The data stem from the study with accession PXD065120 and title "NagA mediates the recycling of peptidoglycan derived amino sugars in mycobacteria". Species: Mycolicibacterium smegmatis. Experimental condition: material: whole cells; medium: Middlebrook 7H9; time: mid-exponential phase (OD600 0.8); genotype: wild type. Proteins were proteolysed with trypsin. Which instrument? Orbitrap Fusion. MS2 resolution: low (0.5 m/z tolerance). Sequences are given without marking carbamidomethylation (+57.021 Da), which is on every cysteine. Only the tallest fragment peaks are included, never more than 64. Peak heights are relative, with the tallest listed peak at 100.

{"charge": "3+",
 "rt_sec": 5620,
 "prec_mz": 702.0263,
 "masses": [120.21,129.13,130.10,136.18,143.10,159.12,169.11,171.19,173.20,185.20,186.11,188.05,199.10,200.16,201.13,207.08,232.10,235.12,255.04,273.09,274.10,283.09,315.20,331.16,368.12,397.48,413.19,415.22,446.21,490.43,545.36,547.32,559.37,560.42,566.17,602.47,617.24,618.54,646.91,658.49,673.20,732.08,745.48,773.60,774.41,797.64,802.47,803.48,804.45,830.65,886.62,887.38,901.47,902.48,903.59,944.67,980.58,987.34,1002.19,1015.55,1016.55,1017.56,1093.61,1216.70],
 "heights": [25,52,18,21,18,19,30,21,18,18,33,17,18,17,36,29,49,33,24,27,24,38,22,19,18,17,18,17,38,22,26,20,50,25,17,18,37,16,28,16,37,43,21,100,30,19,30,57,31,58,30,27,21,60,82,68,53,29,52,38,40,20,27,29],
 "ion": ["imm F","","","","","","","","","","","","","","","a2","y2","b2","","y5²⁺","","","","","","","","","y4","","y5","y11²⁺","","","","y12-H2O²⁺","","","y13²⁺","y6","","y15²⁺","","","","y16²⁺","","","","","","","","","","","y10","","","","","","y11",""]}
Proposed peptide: FSFEMGIAQLGGHAIVVDGR (confidence 99%)
Mods: none
Molecular formula: C94H146N26O27S
Calculated mass: 2103.0571 Da
Matched intensity: 22%
Cleavages seen: 10 of 19
Measured neutral mass: 2103.057 Da